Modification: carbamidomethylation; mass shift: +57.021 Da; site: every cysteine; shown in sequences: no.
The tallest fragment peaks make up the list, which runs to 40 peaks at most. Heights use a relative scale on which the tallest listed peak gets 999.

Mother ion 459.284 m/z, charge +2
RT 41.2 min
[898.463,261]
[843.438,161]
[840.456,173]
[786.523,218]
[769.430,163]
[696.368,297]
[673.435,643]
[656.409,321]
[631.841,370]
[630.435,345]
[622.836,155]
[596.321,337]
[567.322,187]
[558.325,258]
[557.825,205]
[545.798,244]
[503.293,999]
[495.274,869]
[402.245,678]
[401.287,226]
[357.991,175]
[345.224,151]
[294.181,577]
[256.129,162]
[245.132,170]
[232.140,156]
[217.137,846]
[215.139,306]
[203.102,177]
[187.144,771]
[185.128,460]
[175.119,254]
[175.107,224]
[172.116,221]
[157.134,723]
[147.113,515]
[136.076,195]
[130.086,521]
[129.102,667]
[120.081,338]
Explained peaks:
ion	m/z
a2	217.137
y5	673.435
y5-NH3	656.409
y1	175.119
y3	401.287
y6	786.523
b2	245.132
Sequence: MLTK(+43.01)IIR, 0.90
PTMs: carbamylation on K4 | Chemical formula: C40H76N12O10S | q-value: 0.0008 | Taxon: Mus musculus | Neutral mass: 916.553 Da | Order not shown by the fragments: T3-K4

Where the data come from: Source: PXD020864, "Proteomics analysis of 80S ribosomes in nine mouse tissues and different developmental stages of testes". Sample source (organism): Mus musculus. Experimental condition: material: liver; time: adult; extract: 80S ribosome (monosome) proteins. Proteolysis: trypsin. Acquisition details: instrument Orbitrap Fusion Lumos, fragmentation HCD.